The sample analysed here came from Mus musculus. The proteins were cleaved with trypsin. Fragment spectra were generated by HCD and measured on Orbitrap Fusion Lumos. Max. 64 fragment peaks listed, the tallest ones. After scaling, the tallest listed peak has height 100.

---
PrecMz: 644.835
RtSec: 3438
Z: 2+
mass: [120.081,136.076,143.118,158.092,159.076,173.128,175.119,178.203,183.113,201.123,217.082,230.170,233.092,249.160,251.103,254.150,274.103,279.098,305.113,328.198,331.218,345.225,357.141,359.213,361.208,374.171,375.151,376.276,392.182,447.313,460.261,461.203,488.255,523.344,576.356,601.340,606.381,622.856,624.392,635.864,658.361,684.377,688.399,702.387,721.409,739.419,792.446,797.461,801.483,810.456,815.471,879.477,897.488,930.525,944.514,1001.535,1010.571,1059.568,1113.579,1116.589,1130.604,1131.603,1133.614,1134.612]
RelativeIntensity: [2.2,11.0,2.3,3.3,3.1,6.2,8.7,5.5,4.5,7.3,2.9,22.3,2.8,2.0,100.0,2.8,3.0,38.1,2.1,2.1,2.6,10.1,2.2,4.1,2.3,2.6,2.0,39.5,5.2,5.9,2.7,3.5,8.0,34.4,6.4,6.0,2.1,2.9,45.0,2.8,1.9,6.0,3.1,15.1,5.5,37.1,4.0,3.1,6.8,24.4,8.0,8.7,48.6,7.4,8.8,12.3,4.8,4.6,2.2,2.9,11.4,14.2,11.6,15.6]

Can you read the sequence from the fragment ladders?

The precursor at m/z 644.835 with charge 2+ has a neutral mass of 1287.655 Da.

y series | from C-terminus | start H2O + H+ (19.018):
y1 376.276: +357.258 = K(+229.16)
y2 523.344: +147.068 = F
y3 624.392: +101.048 = T
y4 739.419: +115.027 = D
y5 810.456: +71.037 = A
y6 897.488: +87.032 = S
y7 1010.571: +113.083 = L/I
Delta mass, final y ion to intact peptide (MH+): 278.09 = a gap that could be D + Y, or F + M, or M + M(+15.99)

b ions read from the N-terminal end; the starting point is a proton (1.007):
b2 279.098: +278.091 = a gap that could be D + Y, or F + M, or M + M(+15.99)
b3 392.182: +113.084 = L/I

Combined: <278.091>LSADTFK[TMT6plex]. These steps give only the mass of each gap. L stands for leucine or isoleucine, which have the same mass.

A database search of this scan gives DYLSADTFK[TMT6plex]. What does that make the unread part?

Gap 278.091 -> DY (278.090)
Total: 1287.655 Da calculated, 1287.655 Da from the precursor.

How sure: 99%
Annotated peaks: F immonium 120.081 | Y immonium 136.076 | int SA 159.076 | int LS-CO 173.128 | int LS-H2O 183.113 | int LS 201.123 | int DT 217.082 | intact tag 230.170 | a2 251.103 | int SAD 274.103 | b2 279.098 | y4-H2O^2+ 361.208 | b3-H2O 374.171 | int SADT 375.151 | y1 376.276 | b3 392.182 | b4-H2O 461.203 | y2 523.344 | y3-H2O 606.381 | y3 624.392 | y4-H2O 721.409 | y4 739.419 | y5-H2O 792.446 | y5 810.456 | y6-H2O 879.477 | y6 897.488 | y7 1010.571